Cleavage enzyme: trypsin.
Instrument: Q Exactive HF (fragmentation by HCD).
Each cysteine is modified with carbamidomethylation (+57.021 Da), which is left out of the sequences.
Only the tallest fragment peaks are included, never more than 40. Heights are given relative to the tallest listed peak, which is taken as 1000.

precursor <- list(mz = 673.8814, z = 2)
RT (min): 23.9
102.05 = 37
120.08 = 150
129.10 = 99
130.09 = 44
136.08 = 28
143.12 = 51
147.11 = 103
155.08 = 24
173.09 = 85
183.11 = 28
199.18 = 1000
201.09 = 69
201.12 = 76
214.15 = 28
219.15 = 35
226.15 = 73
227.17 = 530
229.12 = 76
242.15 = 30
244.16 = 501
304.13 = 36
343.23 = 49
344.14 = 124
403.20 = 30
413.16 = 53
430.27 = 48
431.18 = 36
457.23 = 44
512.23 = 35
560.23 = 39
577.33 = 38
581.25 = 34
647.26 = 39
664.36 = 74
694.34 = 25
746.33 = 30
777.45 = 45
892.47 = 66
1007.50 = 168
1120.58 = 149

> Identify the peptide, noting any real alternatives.
LLIDDLSFSVPK 99%

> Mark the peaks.
* 120.08 = imm(F)
* 129.10 = y1-H2O
* 130.09 = y1-NH3
* 147.11 = y1
* 183.11 = LS-H2O internal
* 199.18 = a2
* 201.12 = LS internal
* 226.15 = y2-H2O
* 227.17 = b2
* 229.12 = ID internal
* 244.16 = y2
* 343.23 = y3
* 344.14 = IDD internal
* 430.27 = y4
* 431.18 = DDLS internal
* 457.23 = LIDD internal
* 577.33 = y5
* 664.36 = y6
* 777.45 = y7
* 892.47 = y8
* 1007.50 = y9
* 1120.58 = y10